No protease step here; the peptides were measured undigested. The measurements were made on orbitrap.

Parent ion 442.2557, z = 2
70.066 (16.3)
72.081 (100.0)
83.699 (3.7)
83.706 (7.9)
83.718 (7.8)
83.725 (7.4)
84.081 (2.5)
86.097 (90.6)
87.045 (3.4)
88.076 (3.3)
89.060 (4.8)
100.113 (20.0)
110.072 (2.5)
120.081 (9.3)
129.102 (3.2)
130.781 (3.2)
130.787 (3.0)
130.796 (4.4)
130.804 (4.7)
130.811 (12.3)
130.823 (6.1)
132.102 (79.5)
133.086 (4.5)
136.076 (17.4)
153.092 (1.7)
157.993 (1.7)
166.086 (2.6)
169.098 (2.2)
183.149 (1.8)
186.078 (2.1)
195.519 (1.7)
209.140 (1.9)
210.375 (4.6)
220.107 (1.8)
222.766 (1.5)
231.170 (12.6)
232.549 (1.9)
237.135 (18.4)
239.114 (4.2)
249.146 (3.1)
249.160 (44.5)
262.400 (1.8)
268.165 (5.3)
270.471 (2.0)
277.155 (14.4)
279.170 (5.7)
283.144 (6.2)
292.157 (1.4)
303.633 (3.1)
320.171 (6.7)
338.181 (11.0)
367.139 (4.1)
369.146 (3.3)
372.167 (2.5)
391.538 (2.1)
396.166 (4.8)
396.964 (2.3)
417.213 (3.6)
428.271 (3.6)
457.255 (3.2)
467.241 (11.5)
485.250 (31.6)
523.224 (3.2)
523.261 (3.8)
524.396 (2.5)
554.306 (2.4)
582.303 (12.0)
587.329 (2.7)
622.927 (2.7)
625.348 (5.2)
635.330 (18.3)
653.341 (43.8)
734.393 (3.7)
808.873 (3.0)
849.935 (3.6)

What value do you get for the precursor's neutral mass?
882.497 Da, which is the difference m/z − 1.00728 multiplied by 2.

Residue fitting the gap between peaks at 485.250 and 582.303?
Gap 97.053: proline (P), residue mass 97.053.

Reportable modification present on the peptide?
No modifications to list.

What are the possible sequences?
VHTFPAVL
Reliability: 0.99
Alternatives: none

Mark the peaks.
72.081 -> imm. V | 86.097 -> imm. L/I | 132.102 -> y1 | 653.341 -> b6 | 485.250 -> b4 | 237.135 -> b2 | 635.330 -> b6-H2O | 70.066 -> imm. P | 231.170 -> y2 | 582.303 -> b5 | 467.241 -> b4-H2O | 338.181 -> b3 | 120.081 -> imm. F | 320.171 -> b3-H2O | 268.165 -> internal-PAV | 625.348 -> a6 | 239.114 -> internal-HT | 734.393 -> b7-H2O | 417.213 -> internal-TFPA | 457.255 -> a4 | 110.072 -> imm. H | 554.306 -> a5 | 169.098 -> internal-PA | 209.140 -> a2

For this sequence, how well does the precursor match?
Calculated m/z: 442.2554; error: +0.6 ppm.